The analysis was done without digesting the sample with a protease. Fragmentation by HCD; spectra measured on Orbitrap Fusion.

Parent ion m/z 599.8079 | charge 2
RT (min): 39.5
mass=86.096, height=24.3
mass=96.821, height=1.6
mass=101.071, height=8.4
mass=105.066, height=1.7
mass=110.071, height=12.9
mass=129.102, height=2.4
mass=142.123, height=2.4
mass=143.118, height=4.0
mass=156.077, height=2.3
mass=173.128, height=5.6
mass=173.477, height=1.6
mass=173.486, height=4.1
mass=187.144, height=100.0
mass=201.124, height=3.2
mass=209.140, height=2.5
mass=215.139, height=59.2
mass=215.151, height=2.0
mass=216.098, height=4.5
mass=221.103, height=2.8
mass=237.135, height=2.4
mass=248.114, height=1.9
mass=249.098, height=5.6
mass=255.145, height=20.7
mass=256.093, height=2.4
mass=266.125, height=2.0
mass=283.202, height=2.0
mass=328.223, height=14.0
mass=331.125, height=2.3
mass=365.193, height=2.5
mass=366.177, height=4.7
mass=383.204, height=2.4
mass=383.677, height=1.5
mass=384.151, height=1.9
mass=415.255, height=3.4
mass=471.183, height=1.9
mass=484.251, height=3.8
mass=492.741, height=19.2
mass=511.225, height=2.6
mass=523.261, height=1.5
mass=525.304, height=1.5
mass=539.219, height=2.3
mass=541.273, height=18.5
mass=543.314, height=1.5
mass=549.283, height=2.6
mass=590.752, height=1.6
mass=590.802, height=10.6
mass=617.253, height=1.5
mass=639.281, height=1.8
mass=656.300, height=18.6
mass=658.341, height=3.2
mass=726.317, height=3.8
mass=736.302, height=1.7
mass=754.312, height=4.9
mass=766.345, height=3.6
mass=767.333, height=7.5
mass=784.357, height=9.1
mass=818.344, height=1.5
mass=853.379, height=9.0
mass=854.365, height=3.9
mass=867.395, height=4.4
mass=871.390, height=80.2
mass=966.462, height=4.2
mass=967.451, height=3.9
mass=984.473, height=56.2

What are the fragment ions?
86.096: imm(L/I); 101.071: imm(Q); 110.071: imm(H); 173.128: internal IS-CO; 187.144: a2; 201.124: internal IS; 215.139: b2; 216.098: internal SQ; 237.135: y2-H2O; 255.145: y2; 266.125: internal QH; 328.223: b3; 331.125: internal SQD; 365.193: y3-H2O; 366.177: y3-NH3; 383.204: y3; 383.677: y7-H2O^2; 415.255: b4; 484.251: y4; 492.741: y9^2; 523.261: y5-H2O; 525.304: b5-H2O; 541.273: y5; 543.314: b5; 549.283: y10^2; 590.802: p-H2O^2; 656.300: y6; 658.341: b6; 766.345: y7-H2O; 767.333: y7-NH3; 784.357: y7; 853.379: y8-H2O; 854.365: y8-NH3; 871.390: y8; 966.462: y9-H2O; 967.451: y9-NH3; 984.473: y9

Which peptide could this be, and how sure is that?
TLISQDGTQHV
Assignment confidence: 99%
Not ruled out: none

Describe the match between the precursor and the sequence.
A theoretical m/z of 599.8068 puts the error at +1.9 ppm.

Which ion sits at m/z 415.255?
Assignment for m/z 415.255: b4, i.e. the first 4 residues (TLIS), charge 1+.

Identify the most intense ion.
The ion a2 accounts for m/z 187.144: the first 2 residues (TL), charge 1+, minus CO.